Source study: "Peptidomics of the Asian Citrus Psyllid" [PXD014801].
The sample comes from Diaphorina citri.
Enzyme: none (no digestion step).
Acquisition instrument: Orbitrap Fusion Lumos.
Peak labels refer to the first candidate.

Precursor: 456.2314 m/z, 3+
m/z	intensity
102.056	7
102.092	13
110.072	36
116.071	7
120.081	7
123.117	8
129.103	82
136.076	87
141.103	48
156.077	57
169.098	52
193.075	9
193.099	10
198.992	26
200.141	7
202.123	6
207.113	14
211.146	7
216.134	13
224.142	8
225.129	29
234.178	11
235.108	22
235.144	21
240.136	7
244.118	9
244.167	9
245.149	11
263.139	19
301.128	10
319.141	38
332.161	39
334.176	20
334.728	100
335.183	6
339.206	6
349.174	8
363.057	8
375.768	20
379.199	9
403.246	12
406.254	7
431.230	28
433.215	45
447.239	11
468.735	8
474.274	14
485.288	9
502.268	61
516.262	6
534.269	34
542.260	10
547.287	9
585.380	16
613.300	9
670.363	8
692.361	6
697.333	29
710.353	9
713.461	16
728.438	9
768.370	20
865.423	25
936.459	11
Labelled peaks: 156.08: y_1 +H; 319.14: y_2 +Y; 447.24: y_3 +K; 534.27: y_4 +S; 697.33: y_5 +Y; 768.37: y_6 +A; 865.42: y_7 +P; 433.22: y_7 2+; 936.46: y_8 +A; 468.74: y_8 2+; 169.10: b_2 +PA; 332.16: b_3 +Y; 431.23: b_4 +V; 502.27: b_5 +A; 670.36: b_7 +PA; 301.13: y_2-H2O; 516.26: y_4-H2O; 141.10: a_2; 474.27: a_5; 207.11: int AY-CO; 216.13: int SK; 235.11: int AY; 235.14: int YV-CO; 240.14: int APA; 263.14: int YV; 334.18: int AYV; 339.21: int VAPA; 379.20: int YSK; 542.26: int YSKY; 547.29: int PAYSK; 710.35: int PAYSKY; 110.07: immonium H; 136.08: immonium Y
First choice: PAYVAPAYSKYH
Conf.: 0.99
Lower-ranked matches: none
Elemental formula: C66H91N15O17 | Precursor error: +0.5 ppm | Explained intensity: 63% | Backbone bonds with an ion: 10 of 11 | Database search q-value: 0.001 | Source protein: Uncharacterized protein LOC103515362 (LOC103515362, A0A1S3DBS1) | Species: Diaphorina citri | Order not fixed by the main ion series: P1-A2